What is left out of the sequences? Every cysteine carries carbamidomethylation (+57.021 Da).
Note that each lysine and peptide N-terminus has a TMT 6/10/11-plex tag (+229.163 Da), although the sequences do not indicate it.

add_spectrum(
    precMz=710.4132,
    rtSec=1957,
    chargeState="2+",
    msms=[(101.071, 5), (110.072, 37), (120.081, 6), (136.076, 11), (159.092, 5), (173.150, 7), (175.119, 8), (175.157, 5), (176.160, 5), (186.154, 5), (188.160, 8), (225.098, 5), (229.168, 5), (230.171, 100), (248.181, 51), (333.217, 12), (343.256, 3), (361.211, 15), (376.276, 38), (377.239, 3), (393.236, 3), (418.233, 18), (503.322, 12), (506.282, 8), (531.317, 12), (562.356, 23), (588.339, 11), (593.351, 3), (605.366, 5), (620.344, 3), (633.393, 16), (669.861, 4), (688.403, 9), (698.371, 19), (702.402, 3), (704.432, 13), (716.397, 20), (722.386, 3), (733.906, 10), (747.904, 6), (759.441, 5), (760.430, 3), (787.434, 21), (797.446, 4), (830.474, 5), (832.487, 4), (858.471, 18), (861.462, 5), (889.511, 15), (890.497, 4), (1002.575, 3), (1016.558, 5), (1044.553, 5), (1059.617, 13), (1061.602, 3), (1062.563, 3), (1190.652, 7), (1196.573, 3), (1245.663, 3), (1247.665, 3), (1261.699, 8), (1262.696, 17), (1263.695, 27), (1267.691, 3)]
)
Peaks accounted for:
y1: 376.276
y2: 562.356
y3: 633.393
y4: 704.432
y5: 832.487
y6: 889.511
y8: 1059.617
b1: 361.211
b2: 418.233
b3: 531.317
b4: 588.339
b5: 716.397
b6: 787.434
b7: 858.471
b8: 1044.553
a1: 333.217
a3: 503.322
a5: 688.403
a6: 759.441
a7: 830.474
a8: 1016.558
imm Q: 101.071
imm W: 159.092
intact tag: 230.171
Possible identities:
- MGLGQAAWK (near certain, 99%)
Modified residues: only the fixed ones | Elemental formula: C59[13C]8H108N14[15N]2O15S | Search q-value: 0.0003 | Protein's organism: Homo sapiens | Measured neutral mass: 1418.812 Da

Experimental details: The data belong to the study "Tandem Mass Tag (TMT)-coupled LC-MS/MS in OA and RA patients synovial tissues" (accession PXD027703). Species sampled: Homo sapiens. Experimental condition: run type: fraction series; material: synovial tissue; mixed groups: rheumatoid arthritis pools and osteoarthritis pools; extract: high pH reversed-phase peptide fraction. The enzyme used for digestion was trypsin. The peptide ions were fragmented by HCD; the mass spectrometer was Q Exactive.